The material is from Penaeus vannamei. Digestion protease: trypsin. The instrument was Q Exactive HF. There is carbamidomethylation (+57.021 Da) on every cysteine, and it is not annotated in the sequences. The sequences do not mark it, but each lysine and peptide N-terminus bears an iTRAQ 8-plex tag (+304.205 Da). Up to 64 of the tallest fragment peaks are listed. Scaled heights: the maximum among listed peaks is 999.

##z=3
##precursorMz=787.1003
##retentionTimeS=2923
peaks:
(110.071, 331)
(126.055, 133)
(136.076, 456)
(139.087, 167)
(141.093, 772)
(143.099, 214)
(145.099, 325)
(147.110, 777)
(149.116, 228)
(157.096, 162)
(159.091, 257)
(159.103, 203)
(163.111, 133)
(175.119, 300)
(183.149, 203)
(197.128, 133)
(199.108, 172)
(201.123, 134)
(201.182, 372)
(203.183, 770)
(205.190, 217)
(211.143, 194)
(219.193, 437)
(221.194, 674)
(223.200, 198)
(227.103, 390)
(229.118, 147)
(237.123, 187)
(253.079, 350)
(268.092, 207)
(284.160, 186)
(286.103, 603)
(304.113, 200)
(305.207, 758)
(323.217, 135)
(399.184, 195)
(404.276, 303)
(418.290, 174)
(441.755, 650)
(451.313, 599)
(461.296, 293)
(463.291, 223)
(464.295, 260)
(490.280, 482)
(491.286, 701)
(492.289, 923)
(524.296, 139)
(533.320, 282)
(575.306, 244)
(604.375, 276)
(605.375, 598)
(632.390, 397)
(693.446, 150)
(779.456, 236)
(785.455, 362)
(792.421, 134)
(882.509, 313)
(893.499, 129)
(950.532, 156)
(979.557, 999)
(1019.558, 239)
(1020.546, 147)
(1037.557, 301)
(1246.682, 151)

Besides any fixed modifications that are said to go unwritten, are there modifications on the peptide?
No, nothing to report.

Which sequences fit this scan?
VEVFGGGSITEPPPLPTTTR
How sure: 99%
Alternative assignments: none in contention

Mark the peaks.
y1 175.12
b1 404.28
y8²⁺ 441.76
y9²⁺ 490.28
b2 533.32
y5 575.31
b3 632.39
b4 779.46
y7 785.46
y8 882.51
b6 893.50
b7 950.53
y9 979.56
b8-H2O 1019.56
b8 1037.56